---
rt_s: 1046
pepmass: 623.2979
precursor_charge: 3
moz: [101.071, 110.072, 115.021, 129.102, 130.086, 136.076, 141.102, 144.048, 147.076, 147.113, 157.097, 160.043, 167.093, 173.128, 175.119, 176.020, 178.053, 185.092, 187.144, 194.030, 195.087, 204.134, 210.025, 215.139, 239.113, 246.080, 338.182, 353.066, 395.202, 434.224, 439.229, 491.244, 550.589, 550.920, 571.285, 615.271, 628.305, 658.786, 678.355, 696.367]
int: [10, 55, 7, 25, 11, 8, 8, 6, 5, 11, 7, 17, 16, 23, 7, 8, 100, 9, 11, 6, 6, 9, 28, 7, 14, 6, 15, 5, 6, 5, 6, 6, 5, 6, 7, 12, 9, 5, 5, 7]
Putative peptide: TVHTLSPSSDSQH[Carbamidomethyl]GTEK [weak]; or TVHTLSPSSDSQHGTE[Carbamidomethyl]K [very weak]
Peak annotations for the first candidate:
y1: 147.113
y4: 434.224
y5: 628.305
y11^2: 615.271
y12^2: 658.786
b3: 338.182
b4: 439.229
y1-H2O: 129.102
y1-NH3: 130.086
a2: 173.128
Q immonium: 101.071
H immonium: 110.072

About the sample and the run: The analysed material came from Macrostomum lignano. Footprint, tail tissue or PNA pull-down proteins reduced (DTT), alkylated (iodoacetamide), digested with trypsin, chymotrypsin, V8, LysC or LysN, ZipTip C18 cleanup; nano-HPLC C18 column coupled to Q Exactive. Sample details: strain: DV1; material: adhesive footprints. Digestion protease: trypsin. Precursors were fragmented using HCD; instrument: Q Exactive.